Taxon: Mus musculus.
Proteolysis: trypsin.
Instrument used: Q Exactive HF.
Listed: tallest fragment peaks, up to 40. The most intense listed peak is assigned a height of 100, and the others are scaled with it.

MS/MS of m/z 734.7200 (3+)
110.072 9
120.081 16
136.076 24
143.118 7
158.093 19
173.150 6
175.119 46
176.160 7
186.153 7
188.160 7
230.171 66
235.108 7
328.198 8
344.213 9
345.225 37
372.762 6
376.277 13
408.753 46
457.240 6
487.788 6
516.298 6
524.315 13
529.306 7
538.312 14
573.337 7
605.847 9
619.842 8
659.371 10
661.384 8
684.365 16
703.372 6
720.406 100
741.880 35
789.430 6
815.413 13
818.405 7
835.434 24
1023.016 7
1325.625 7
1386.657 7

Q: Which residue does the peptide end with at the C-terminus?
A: It is arginine (R).

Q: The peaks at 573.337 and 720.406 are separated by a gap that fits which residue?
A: The spacing of 147.069 matches phenylalanine (F), whose residue mass is 147.068.

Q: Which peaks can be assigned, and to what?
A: y1 +R 175.12, y3 +GL 345.23, y5 +VE 573.34, y6 +F 720.41, y7 +D 835.43, y12 1386.66, b1 +[+229.1629]-N 344.21, b3(2+) +K[+229.1629]D 408.75, b5(2+) +TG 487.79, b6(2+) +T 538.31, b7(2+) +Y 619.84, b8(2+) +E 684.37, b9(2+) +D 741.88, b10(2+) +F 815.41, y1-NH3 158.09, y3-NH3 328.20, y4-NH3 457.24, y6-NH3 703.37, y7-NH3 818.41, b6-H2O(2+) 529.31, imm. F 120.08, imm. Y 136.08, whole tag 230.17

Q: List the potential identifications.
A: [+229.1629]-NK[+229.1629]DTGTYEDFVEGLR, probability 0.99

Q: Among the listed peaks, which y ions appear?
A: y1, y3, y5, y6, y7 and y12.

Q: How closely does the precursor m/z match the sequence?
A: That is an error of +0.5 ppm, since the calculated m/z is 734.7196.

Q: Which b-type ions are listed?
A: b1, b3, b5, b6, b7, b8, b9 and b10.